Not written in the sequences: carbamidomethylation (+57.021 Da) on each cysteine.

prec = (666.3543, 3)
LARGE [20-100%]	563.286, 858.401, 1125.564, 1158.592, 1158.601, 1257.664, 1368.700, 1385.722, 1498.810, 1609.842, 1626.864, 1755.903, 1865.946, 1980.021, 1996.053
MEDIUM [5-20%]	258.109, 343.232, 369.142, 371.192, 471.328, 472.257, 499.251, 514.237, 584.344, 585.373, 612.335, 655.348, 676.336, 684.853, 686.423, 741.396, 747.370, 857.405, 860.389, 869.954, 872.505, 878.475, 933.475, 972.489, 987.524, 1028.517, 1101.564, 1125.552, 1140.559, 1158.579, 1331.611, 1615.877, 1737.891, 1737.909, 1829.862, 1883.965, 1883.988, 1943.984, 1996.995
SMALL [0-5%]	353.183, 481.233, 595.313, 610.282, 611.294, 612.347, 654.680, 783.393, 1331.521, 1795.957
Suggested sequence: LQ(+0.98)QQIQVGNDWTNKPVK (75%) / LQQ(+0.98)QIQVGNDWTNKPVK (20%)
Positional isomers that this scan does not fully resolve.
Annotated peaks for the leading candidate:
ion	m/z
int Q(+0.98)Q	258.109
y3	343.232
b3-H2O	353.183
b3	371.192
y4	471.328
b4-H2O	481.233
b4	499.251
a5	584.344
y5	585.373
b5-NH3	595.313
b5	612.335
y12-NH3++	684.853
y6	686.423
y13-NH3++	741.396
y7	872.505
b8-H2O	878.475
y16-H2O++	933.475
y8	987.524
y9	1101.564
b10	1125.552
y10	1158.592
y11	1257.664
y12-NH3	1368.700
y12	1385.722
y13	1498.810
y14-NH3	1609.842
y14	1626.864
y15-NH3	1737.891
y16-H2O	1865.946
y16	1883.965

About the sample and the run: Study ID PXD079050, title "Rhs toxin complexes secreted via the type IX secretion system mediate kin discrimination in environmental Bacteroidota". The biological material was derived from Chryseobacterium nematophagum. Conditions of this sample: material: culture supernatant (secreted proteins); genotype: wild type; time: overnight culture; extract: TCA precipitation. Digestion of the proteins employed trypsin. The peptides were measured on timsTOF HT.